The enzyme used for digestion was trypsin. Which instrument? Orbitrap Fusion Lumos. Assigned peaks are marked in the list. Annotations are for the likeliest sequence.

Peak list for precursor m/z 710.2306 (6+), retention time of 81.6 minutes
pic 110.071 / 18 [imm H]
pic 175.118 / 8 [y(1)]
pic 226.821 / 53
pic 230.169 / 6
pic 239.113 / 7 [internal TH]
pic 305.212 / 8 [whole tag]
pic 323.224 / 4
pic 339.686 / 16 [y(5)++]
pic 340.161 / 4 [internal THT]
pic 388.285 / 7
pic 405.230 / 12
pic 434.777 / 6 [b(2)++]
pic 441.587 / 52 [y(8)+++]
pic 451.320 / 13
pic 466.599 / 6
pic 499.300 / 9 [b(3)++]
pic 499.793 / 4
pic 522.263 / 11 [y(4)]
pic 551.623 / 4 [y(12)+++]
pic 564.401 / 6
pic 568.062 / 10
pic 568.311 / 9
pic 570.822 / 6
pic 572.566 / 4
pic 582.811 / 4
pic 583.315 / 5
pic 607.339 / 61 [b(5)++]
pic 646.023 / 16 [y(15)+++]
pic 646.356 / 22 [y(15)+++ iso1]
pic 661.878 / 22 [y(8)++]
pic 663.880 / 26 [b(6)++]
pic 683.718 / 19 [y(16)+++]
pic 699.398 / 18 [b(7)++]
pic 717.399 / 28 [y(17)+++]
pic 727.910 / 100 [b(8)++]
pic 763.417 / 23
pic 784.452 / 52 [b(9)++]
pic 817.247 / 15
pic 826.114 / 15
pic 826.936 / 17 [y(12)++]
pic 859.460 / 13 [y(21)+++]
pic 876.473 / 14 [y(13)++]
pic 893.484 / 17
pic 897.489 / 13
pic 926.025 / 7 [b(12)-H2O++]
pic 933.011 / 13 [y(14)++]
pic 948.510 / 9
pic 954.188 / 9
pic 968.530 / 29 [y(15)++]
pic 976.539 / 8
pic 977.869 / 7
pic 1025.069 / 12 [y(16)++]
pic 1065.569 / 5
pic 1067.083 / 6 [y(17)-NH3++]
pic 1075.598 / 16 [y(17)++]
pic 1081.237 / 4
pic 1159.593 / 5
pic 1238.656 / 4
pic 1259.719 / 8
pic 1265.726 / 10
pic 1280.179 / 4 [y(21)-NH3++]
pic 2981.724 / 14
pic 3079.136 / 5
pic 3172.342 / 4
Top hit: (+304.21)-MK(+304.21)ETDIAGILTSTHTIALVGASDK(+304.21)PDRPSYR
Certainty: confident
Mods: a TMTpro tag on the N-terminus, a TMTpro tag on K2 and a TMTpro tag on K24
Calculated monoisotopic mass: 4255.3456 Da
Precursor mass error: -1.3 ppm
Intensity explained: 67%
Backbone bonds with an ion: 18 of 30
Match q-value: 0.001
Observed mass: 4255.340 Da
Order taken from the database: M1-K2, T4-D5, T11-H14, G20-D23, K24-D26, P28-Y30